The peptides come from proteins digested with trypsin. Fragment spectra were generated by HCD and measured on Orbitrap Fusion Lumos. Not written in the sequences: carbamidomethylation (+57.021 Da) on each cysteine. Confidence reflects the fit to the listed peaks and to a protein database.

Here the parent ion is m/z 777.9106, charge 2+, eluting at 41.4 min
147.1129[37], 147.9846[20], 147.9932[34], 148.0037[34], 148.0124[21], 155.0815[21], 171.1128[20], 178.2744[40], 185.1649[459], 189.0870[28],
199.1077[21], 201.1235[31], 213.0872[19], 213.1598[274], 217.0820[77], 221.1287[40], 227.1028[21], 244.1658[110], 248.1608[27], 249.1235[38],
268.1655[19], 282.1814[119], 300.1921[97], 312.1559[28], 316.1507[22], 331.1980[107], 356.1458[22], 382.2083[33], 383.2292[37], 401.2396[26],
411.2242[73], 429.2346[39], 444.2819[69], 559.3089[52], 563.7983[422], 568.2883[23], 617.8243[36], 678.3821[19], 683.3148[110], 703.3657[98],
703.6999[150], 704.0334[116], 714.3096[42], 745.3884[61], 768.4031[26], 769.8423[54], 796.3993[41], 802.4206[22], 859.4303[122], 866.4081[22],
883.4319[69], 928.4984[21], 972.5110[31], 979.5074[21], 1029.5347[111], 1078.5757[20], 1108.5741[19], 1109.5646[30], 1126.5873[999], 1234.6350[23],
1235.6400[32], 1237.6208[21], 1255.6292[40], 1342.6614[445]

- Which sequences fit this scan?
  VISEPGLNWDISPK (confident)

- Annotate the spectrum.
  y1 147.1129; y2 244.1658; y3 331.1980; y4 444.2819; y5 559.3089; y6 745.3884; y7 859.4303; y8 972.5110; y9 1029.5347; y10 1126.5873; y10++ 563.7983; y11 1255.6292; y12 1342.6614; b2 213.1598; b3 300.1921; b4 429.2346; y10-H2O 1108.5741; y10-NH3 1109.5646; y11-H2O 1237.6208; b3-H2O 282.1814; b4-H2O 411.2242; b7-H2O 678.3821; a2 185.1649; a4 401.2396; int PG 155.0815; int GL 171.1128; int SE-CO 189.0870; int EP-CO 199.1077; int IS 201.1235; int SE 217.0820; int EP 227.1028; int PGL 268.1655; int DIS 316.1507; int PGLN 382.2083; int PGLNW 568.2883; int PGLNWD 683.3148

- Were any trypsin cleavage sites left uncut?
  None present.

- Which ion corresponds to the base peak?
  The identity of the m/z 1126.5873 peak is y10: the last 10 residues (PGLNWDISPK), charge 1+.

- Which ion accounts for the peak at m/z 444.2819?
  That's y4 at m/z 444.2819, in other words the last 4 residues (ISPK), charge 1+.

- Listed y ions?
  y1, y2, y3, y4, y5, y6, y7, y8, y9, y10, y11 and y12.